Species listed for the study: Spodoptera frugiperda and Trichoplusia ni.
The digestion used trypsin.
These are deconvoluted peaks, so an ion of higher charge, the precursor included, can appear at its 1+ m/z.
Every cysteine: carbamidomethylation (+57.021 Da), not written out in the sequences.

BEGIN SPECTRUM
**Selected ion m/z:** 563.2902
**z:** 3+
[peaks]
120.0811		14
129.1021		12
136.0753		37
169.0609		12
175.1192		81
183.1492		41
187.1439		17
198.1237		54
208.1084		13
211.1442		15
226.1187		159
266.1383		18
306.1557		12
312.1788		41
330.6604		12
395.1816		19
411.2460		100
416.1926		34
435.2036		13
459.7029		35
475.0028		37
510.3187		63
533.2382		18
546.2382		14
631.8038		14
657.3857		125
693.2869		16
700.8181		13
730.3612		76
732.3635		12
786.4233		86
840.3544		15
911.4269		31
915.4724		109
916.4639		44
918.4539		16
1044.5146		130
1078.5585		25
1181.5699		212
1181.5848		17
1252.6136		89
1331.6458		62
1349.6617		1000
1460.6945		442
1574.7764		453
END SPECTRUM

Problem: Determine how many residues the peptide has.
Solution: A total of 14 residues.

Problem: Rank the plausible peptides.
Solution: LPQPAHEEEFVVHR [almost certain]

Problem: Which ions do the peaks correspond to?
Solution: 120.08 -> immonium F | 175.12 -> y1 | 183.15 -> a2 | 198.12 -> internal-PQ-CO | 211.14 -> b2 | 226.12 -> internal-PQ | 306.16 -> internal-PAH | 312.18 -> y2 | 411.25 -> y3 | 510.32 -> y4 | 657.39 -> y5 | 693.29 -> internal-PAHEEE | 730.36 -> y12-H2O++ | 786.42 -> y6 | 915.47 -> y7 | 1044.51 -> y8 | 1181.57 -> y9 | 1252.61 -> y10 | 1331.65 -> y11-H2O | 1349.66 -> y11 | 1460.69 -> y12-NH3 | 1574.78 -> y13

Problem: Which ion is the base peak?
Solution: mz=1349.6617; ion=y11; description=the last 11 residues (PAHEEEFVVHR), charge 1+

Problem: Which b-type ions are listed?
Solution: b2.